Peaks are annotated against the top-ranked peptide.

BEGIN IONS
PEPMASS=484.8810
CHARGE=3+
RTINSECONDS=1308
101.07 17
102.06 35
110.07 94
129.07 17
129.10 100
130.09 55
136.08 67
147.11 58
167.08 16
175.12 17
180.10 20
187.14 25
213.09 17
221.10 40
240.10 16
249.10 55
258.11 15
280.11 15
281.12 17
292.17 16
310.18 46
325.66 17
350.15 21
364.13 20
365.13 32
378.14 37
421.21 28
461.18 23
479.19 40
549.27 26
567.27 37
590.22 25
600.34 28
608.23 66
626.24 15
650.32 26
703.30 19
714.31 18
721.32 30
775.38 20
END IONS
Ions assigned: immonium Q (101.07), a1 (102.06), immonium H (110.07), y1-H2O (129.10), y1-NH3 (130.09), immonium Y (136.08), y1 (147.11), b4-H2O++ (240.10), b4++ (249.10), int EQ (258.11), y2-H2O (292.17), y2 (310.18), b3-H2O (378.14), y3-NH3 (421.21), b4-H2O (479.19), y4-H2O (549.27), y4 (567.27), b5-H2O (608.23), b5 (626.24), y5-CH4SO (650.32), y5 (714.31), b6-H2O (721.32)
Likeliest peptide: Q[Deamidated]EHTELM[Oxidation]EQYK
Chance of being right: 0.85
Explained intensity: 70%; Backbone bonds with an ion: 6 of 10; Source protein: Calcium-binding and coiled-coil domain-containing protein 1 (CALCOCO1, Q9P1Z2); Location: 193-203; Protein's organism: Homo sapiens

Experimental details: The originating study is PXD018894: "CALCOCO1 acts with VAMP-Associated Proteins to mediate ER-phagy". Organism(s): Homo sapiens. Protease used: trypsin. Measured on Q Exactive (HCD).